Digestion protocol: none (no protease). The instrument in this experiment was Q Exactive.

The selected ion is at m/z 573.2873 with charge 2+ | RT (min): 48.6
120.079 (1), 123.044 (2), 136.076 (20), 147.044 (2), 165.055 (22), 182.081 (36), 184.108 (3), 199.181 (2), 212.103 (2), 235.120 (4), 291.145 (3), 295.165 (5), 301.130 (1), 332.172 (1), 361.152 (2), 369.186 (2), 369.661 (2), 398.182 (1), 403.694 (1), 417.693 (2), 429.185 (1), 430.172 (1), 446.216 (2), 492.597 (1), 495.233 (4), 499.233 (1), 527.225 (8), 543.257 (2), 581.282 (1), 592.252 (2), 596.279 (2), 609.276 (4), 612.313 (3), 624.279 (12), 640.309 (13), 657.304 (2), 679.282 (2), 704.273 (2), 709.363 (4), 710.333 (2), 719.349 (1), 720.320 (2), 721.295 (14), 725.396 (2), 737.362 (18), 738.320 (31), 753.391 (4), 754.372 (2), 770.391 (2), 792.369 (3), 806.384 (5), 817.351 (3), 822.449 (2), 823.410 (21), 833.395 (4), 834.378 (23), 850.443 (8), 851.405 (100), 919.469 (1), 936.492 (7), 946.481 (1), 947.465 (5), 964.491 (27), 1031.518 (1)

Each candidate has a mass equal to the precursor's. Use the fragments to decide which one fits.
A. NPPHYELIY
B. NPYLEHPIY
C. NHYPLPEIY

Option: A; peptide: NPPHYELIY. Series b and y, matched ions: 10 for A, 6 for B and 5 for C.

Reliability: confident
Assigned peaks: b7 851.405 | y1 182.081 | b6 738.320 | b8 964.491 | b7-NH3 834.378 | a7 823.410 | imm. Y 136.076 | int. PPHYEL 737.362 | b6-NH3 721.295 | int. PHYEL 640.309 | int. PPHYE 624.279 | int. PHYE 527.225 | a8 936.492 | y2 295.165 | b8-NH3 947.465 | b5 609.276 | int. PH 235.120 | b7-H2O 833.395 | int. PPHY 495.233 | int. PHYELI 753.391 | a2 184.108 | b3-H2O 291.145 | b6-H2O 720.320 | int. HYEL 543.257 | b6 2+ 369.661 | b6-NH3 2+ 361.152 | b4 446.216 | b5-NH3 592.252 | b2 212.103 | b7-NH3 2+ 417.693 | int. PHY 398.182 | int. PPH 332.172 | b4-NH3 429.185 | b8-H2O 946.481 | int. HY 301.130 | a5 581.282 | y8 1031.518 | int. HYE 430.172